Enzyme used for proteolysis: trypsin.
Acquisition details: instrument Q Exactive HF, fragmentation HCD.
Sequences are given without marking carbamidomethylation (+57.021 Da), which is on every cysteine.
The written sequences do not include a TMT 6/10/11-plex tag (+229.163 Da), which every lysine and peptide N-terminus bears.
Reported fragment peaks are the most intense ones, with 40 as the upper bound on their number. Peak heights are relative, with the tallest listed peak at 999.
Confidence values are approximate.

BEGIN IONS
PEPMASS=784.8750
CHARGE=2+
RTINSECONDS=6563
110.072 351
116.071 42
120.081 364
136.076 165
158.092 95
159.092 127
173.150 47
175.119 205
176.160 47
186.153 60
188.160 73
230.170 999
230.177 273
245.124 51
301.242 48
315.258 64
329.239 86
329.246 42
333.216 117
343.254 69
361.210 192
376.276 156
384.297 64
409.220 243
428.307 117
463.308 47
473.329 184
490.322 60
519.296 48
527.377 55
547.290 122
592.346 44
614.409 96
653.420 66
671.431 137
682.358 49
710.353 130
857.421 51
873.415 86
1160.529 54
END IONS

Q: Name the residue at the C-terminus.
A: Arginine, written R.

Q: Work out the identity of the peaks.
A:
175.119  y1 +R
409.220  y3 +FS
361.210  b1 +M
547.290  b2 +W
710.353  b3 +Y
857.421  b4 +F
1160.529  b7 +TSD
158.092  y1-NH3
245.124  y2-NH3
333.216  a1
519.296  a2
682.358  a3
120.081  imm(F)
136.076  imm(Y)
159.092  imm(W)
230.170  cleaved tag

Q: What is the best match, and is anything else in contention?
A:
* MWYFTSDFSR (confident, 99%)

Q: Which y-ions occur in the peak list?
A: y1 and y3.

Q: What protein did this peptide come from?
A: Trimethyllysine dioxygenase, mitochondrial (TMLHE, Q9NVH6), residues 220 to 229.

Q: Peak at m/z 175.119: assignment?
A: For m/z 175.119, the assignment is y1: the last residue (R), charge 1+.